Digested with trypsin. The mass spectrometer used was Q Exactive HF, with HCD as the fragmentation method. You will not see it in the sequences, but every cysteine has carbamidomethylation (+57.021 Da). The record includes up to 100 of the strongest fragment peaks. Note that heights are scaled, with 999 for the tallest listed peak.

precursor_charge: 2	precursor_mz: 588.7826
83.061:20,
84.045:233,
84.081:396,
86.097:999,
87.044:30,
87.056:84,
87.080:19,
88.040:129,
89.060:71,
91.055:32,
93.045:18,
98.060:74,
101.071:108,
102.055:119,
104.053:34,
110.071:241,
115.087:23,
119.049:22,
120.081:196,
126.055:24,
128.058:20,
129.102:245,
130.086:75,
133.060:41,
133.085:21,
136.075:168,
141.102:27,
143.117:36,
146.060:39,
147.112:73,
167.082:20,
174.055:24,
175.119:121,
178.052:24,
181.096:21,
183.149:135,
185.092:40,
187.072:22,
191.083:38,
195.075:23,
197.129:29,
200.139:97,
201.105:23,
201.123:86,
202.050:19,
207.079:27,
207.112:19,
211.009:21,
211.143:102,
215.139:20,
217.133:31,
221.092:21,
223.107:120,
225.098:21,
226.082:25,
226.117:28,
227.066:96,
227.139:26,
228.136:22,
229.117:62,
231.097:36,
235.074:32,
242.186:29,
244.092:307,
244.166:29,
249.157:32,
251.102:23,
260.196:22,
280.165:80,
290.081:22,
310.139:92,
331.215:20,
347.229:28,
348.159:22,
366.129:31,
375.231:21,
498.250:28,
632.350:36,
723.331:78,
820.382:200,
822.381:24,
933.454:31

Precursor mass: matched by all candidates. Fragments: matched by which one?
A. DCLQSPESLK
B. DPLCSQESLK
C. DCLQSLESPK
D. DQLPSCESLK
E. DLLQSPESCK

Candidate D. Matching b and y ions: 3 for A, 3 for B, 2 for C, 6 for D and 2 for E.

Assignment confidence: 99%
Fragment annotation:
  147.112 y1+
  260.196 y2+
  347.229 y3+
  723.331 y6+
  820.382 y7+
  244.092 b2+
  129.102 y1-H2O+
  130.086 y1-NH3+
  242.186 y2-H2O+
  310.139 y5-NH3++
  226.082 b2-H2O+
  227.066 b2-NH3+
  88.040 a1+
  84.045 E-H2O immonium
  84.081 K-NH3 immonium
  86.097 L/I immonium
  101.071 Q immonium
  102.055 E immonium